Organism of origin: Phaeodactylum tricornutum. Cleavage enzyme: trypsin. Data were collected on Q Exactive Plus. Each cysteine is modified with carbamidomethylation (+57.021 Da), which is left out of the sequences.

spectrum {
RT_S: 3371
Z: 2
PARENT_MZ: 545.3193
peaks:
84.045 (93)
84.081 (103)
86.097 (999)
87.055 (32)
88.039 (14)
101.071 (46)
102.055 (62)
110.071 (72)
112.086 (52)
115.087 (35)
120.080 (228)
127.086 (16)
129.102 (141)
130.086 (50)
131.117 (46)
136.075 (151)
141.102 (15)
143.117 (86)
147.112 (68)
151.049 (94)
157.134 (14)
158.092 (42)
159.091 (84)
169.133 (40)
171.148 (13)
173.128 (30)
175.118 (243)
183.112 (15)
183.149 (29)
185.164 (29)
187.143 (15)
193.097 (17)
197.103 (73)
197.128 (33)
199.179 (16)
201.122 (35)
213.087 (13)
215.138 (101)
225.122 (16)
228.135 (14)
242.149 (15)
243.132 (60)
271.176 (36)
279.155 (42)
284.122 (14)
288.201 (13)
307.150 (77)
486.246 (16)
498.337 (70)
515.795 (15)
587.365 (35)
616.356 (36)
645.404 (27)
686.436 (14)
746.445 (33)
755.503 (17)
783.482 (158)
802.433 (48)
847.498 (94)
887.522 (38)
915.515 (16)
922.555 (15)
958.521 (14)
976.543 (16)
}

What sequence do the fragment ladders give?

The precursor appears at m/z 545.3193 with charge 2+; its neutral mass is 1088.624 Da.

Beginning at water plus a proton (19.018), read the y ions from the C-terminus:
y1 175.118: +156.100 = R
y2 288.201: +113.083 = L/I
y4 498.337: +210.136 = perhaps L/I + P (order unknown)
y5 645.404: +147.067 = F
y6 746.445: +101.041 = T
y7 847.498: +101.053 = T
y8 976.543: +129.045 = E
Mass difference, last y ion to MH+: 113.09 = L/I

Here is the b series, read from the N-terminus and starting from a proton (1.007):
b2 243.132: +242.125 = perhaps E + L/I, or K + N (order unknown)
b 802.433: +559.301 = a stretch that the mass alone does not identify
b 915.515: +113.082 = L/I
Last b ion to whole peptide (MH+, less water): 156.11 = R

Together the steps give LETTF[210.136]LR, with each open stretch written as its mass. Read L as L or I.

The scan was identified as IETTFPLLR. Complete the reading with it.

PL weighs 210.137, for the gap of 210.136.
Total: 1088.623 Da calculated, 1088.624 Da from the precursor.

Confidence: 99%
Fragment ions: 84.045 [imm. E-H2O] | 86.097 [imm. L/I] | 102.055 [imm. E] | 112.086 [imm. R-NH3] | 120.080 [imm. F] | 158.092 [y1-NH3] | 175.118 [y1] | 215.138 [a2] | 225.122 [b2-H2O] | 243.132 [b2] | 271.176 [y2-NH3] | 288.201 [y2] | 498.337 [y4] | 645.404 [y5] | 746.445 [y6] | 802.433 [b7] | 847.498 [y7] | 887.522 [a8] | 915.515 [b8] | 976.543 [y8]